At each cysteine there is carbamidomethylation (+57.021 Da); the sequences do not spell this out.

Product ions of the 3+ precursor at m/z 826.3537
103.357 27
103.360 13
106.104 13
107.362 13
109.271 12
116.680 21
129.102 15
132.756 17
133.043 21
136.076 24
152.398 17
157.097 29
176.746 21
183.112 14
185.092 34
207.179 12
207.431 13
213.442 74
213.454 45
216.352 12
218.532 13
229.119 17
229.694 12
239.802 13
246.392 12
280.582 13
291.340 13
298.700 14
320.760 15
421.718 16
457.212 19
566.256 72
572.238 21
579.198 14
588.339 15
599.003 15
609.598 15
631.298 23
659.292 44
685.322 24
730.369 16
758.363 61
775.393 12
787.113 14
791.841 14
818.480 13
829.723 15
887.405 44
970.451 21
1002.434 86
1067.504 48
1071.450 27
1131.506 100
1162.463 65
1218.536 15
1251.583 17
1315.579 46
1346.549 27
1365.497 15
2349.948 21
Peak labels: {"1131.506": "y9", "1002.434": "b8", "566.256": "y9 2+", "1162.463": "b9", "758.363": "b6", "1067.504": "y9-CH4SO", "1315.579": "y11", "887.405": "b7", "659.292": "b5", "185.092": "internal PS", "157.097": "internal PS-CO", "1346.549": "b11", "685.322": "y5", "136.076": "imm Y", "631.298": "a5", "133.043": "imm C(cam)", "572.238": "y4", "970.451": "y8-CH4SO", "457.212": "y3", "229.119": "internal VE", "1251.583": "y11-CH4SO", "730.369": "a6", "1218.536": "y10", "129.102": "y1-H2O"}
Candidate peptides:
#1 NRDCIVEDCPSPGEYIDYM[Oxidation]K | confident, 99%
PTMs: oxidation on M19 | Molecular formula: C103H157N27O38S3 | Calculated mass: 2476.0345 Da | Error: +1.9 ppm | Intensity explained: 58% | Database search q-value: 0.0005 | Protein match: Sialidase (TCNA, A0A2B4SWB6) | Residues: 43-62 | Organism: Stylophora pistillata | Residues the ladder does not order: N1-I5, P12-Y15, Y18-K20

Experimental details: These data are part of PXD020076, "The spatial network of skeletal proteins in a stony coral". The biological source of the sample is Stylophora pistillata. The sample: material: skeleton (cleaned skeletal powder); treatment: BS3 cross-linking; extract: EDTA-soluble skeletal organic matrix. Proteins were digested with trypsin. The data come from Q Exactive HF.